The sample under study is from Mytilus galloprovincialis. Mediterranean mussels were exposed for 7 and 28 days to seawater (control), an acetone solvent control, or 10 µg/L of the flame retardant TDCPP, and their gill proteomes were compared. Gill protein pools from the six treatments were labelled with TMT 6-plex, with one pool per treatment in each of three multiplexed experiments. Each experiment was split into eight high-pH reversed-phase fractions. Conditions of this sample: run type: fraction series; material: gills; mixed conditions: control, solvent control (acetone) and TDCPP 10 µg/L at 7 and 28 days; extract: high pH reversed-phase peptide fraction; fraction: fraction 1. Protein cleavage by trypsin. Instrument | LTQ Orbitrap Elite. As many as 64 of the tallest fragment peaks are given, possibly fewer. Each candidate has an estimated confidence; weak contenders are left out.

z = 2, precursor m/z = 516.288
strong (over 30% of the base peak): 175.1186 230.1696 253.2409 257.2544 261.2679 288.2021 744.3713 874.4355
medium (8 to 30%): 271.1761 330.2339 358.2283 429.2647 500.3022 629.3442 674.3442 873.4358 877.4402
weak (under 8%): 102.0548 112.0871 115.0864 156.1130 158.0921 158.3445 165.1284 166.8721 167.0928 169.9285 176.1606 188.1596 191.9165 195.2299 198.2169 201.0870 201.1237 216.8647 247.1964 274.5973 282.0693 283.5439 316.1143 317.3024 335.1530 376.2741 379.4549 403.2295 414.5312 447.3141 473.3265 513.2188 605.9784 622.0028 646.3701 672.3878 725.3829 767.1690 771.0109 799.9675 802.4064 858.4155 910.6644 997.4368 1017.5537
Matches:
* (tmt)-QAAEDLR: 99%
Mods: a TMT 6/10/11-plex tag on the N-terminus
Elemental formula: C40[13C]4H75N12[15N]O15
Cleavages seen: 6 of 6
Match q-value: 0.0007
Protein: Talin (MGAL_10B081162, A0A8B6F0P5)
Protein positions: 906-912
Precursor neutral mass: 1030.561 Da
Stretches of unproven order: none
Fragment matches: imm(E) = 102.0548, imm(R-NH3) = 112.0871, y1-NH3 = 158.0921, y1 = 175.1186, int AE = 201.0870, whole tag = 230.1696, y2-NH3 = 271.1761, y2 = 288.2021, int AED = 316.1143, a1 = 330.2339, b1 = 358.2283, y3 = 403.2295, b2 = 429.2647, b3 = 500.3022, b4 = 629.3442, y6 = 674.3442, b5 = 744.3713